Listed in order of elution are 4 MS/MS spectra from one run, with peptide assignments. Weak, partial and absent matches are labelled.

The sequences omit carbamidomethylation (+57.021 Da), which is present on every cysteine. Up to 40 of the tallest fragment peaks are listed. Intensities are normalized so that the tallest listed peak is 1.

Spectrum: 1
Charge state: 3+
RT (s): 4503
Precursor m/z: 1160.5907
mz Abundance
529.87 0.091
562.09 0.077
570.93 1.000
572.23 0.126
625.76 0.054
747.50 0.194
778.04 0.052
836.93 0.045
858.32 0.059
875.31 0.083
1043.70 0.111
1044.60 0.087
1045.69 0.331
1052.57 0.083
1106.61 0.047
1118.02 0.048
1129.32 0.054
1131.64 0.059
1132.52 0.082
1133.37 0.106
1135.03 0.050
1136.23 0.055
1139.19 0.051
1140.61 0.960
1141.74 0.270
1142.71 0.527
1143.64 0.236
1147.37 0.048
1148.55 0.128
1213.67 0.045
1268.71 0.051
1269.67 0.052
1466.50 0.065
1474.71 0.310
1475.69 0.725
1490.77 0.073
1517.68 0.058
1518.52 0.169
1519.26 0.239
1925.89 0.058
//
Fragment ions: 1052.57 = y19++, 1475.69 = y27++, 1519.26 = y28++ +S, 1490.77 = b14, 1043.70 = y19-H2O++, 1148.55 = b11-H2O or y21-H2O++
Match: NSQISPPNSQIPINSQTLSQAQPPAQSQTQQR(+6.02)
ID confidence: tentative
Observed mass: 3478.750 Da

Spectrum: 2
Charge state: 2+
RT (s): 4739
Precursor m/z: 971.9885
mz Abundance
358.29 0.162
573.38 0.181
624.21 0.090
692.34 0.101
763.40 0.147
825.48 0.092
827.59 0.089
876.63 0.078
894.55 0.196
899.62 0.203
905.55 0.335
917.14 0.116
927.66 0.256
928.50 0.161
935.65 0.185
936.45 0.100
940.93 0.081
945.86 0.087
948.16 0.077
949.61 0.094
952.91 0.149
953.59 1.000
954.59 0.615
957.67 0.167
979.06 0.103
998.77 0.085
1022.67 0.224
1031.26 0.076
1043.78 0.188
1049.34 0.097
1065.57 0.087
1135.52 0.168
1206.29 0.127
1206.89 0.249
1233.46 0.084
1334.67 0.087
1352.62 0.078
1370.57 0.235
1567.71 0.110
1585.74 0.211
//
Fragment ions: 692.34 = y6, 763.40 = y7 +A, 894.55 = y8 +M, 1022.67 = y9 +Q, 1135.52 = y10 +I, 827.59 = y15++, 624.21 = b6, 1049.34 = b10, 876.63 = y8-H2O, 1031.26 = b10-H2O, 1233.46 = b12-H2O
Match: TTSSCSIAIQMALSQPNK(+6.02)
ID confidence: fairly confident
Chemical formula: C73[13C]6H137N23O29S2
Source protein: ATPase GET3 (GET3, Q12154)
Location: 32-49
Observed mass: 1941.962 Da
Residues whose order the peaks leave open: T1-S3, S4-S6, I7-A8, L13-K18

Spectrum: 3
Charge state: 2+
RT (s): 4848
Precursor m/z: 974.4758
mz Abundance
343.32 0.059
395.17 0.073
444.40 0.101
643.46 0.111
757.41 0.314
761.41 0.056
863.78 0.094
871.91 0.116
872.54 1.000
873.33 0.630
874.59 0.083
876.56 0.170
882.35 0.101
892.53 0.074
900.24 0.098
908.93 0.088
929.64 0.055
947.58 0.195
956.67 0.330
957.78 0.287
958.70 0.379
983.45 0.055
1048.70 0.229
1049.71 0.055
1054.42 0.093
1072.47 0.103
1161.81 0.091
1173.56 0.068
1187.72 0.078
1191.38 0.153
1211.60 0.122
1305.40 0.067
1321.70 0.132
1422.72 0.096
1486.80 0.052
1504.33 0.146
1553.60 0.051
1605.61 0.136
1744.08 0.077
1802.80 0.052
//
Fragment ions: 876.56 = y8, 947.58 = y9 +A, 1048.70 = y10 +T, 1161.81 = y11 +I, 1321.70 = y12 +C, 1422.72 = y13 +T, 1553.60 = y14 +M, 395.17 = b3 +CYA, 900.24 = b7, 1072.47 = b9 +TA, 929.64 = y9-H2O, 882.35 = b7-H2O, 983.45 = b8-H2O, 1054.42 = b9-H2O, 872.54 = a7, 1049.71 = y10 iso1
Match: CYAMTCITALNAQTPVK(+6.02)
ID confidence: fairly confident
Chemical formula: C76[13C]6H136N22O26S3
Observed mass: 1946.937 Da
Residues whose order the peaks leave open: C1-A3, L10-K17

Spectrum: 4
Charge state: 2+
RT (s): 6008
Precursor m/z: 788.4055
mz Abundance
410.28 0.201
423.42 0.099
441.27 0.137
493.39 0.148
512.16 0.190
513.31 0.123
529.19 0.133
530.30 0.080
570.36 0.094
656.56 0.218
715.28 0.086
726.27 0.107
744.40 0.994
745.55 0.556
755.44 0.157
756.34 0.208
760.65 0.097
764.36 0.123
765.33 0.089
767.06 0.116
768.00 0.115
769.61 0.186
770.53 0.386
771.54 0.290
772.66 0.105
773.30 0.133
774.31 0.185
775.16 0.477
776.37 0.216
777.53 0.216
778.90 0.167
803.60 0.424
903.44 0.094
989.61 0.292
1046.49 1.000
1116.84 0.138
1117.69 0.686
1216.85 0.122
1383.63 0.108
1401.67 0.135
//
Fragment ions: 493.39 = y4, 656.56 = y5 +Y, 803.60 = y6 +F, 989.61 = y7 +W, 1046.49 = y8 +G, 1117.69 = y9 +A, 1216.85 = y10 +V, 773.30 = b8, 441.27 = b5-H2O, 512.16 = b6-H2O, 570.36 = b7-NH3, 755.44 = b8-H2O, 756.34 = b8-NH3, 903.44 = b9-NH3
Match: NTGSVAGWFYQLAR(+6.02)
ID confidence: confident
Chemical formula: C66[13C]6H104N20O20
Source protein: Inorganic phosphate transporter PHO86 (PHO86, P46956)
Location: 100-113
Observed mass: 1574.796 Da
Residues whose order the peaks leave open: N1-S4, Q11-R14

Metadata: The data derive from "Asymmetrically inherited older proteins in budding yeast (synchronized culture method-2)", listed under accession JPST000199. Sample: Saccharomyces cerevisiae. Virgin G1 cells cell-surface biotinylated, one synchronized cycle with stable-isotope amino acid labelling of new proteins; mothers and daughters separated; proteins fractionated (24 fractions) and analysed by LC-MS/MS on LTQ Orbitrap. Digestion protease: trypsin. Acquisition was done on LTQ Orbitrap. Fragments were measured at unit resolution, so match them within 0.5 m/z.